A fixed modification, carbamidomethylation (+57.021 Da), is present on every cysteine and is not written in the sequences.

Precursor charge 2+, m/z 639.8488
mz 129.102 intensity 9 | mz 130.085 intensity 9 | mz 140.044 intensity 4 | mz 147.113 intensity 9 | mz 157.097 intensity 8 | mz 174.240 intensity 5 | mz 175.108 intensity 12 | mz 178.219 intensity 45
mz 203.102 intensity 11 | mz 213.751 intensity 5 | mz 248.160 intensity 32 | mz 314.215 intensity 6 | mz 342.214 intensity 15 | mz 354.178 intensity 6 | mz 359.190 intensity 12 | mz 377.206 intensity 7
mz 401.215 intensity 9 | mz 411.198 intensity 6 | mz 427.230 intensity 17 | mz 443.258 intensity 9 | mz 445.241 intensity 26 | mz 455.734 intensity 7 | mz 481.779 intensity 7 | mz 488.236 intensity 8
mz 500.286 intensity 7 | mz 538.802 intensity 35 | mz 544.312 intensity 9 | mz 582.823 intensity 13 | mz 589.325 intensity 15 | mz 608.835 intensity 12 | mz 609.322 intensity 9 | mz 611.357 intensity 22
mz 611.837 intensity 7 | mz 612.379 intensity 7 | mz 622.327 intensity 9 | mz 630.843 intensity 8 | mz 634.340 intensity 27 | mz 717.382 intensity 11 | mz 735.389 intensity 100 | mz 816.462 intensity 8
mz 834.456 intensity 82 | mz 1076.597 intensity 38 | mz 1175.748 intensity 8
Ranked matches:
- TTK[+114.0429]VTGSLETK, almost certain
PTMs: a diglycine remnant of ubiquitin on K3
Calculated monoisotopic mass: 1277.6827 Da
Intensity explained: 70%
Backbone bonds with an ion: 8 of 10
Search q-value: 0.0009
Protein: Non-selective voltage-gated ion channel VDAC1 (VDAC1, P21796)
Protein positions: 51-61
Species: Homo sapiens
Neutral mass: 1277.683 Da
Order taken from the database: G6-L8
Fragment matches:
mz 129.102 intensity 9 "y1-18" | mz 130.085 intensity 9 "y1-17" | mz 140.044 intensity 4 "none" | mz 147.113 intensity 9 "y1" | mz 157.097 intensity 8 "none" | mz 174.240 intensity 5 "none" | mz 175.108 intensity 12 "a2" | mz 178.219 intensity 45 "none"
mz 203.102 intensity 11 "b2" | mz 213.751 intensity 5 "none" | mz 248.160 intensity 32 "y2" | mz 314.215 intensity 6 "none" | mz 342.214 intensity 15 "int(K[+114.0429]V)" | mz 354.178 intensity 6 "none" | mz 359.190 intensity 12 "y3-18" | mz 377.206 intensity 7 "y3"
mz 401.215 intensity 9 "none" | mz 411.198 intensity 6 "none" | mz 427.230 intensity 17 "b3-18" | mz 443.258 intensity 9 "int(TK[+114.0429]V)" | mz 445.241 intensity 26 "b3" | mz 455.734 intensity 7 "none" | mz 481.779 intensity 7 "none" | mz 488.236 intensity 8 "none"
mz 500.286 intensity 7 "int(K[+114.0429]VTG)" | mz 538.802 intensity 35 "y9^2+" | mz 544.312 intensity 9 "b4" | mz 582.823 intensity 13 "none" | mz 589.325 intensity 15 "y10^2+" | mz 608.835 intensity 12 "none" | mz 609.322 intensity 9 "none" | mz 611.357 intensity 22 "none"
mz 611.837 intensity 7 "none" | mz 612.379 intensity 7 "none" | mz 622.327 intensity 9 "none" | mz 630.843 intensity 8 "parent-18^2+" | mz 634.340 intensity 27 "y6" | mz 717.382 intensity 11 "y7-18" | mz 735.389 intensity 100 "y7" | mz 816.462 intensity 8 "none"
mz 834.456 intensity 82 "y8" | mz 1076.597 intensity 38 "y9" | mz 1175.748 intensity 8 "none"

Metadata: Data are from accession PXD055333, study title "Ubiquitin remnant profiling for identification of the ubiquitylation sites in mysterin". The sample material stems from Homo sapiens. Sample conditions: strain: HEK293T; material: cells; genotype: mysterin RING finger mutant (H4014N) overexpression; extract: K-ε-GG ubiquitin remnant peptide enrichment. Protein cleavage by trypsin. Acquisition details: instrument Orbitrap Fusion Lumos, fragmentation HCD.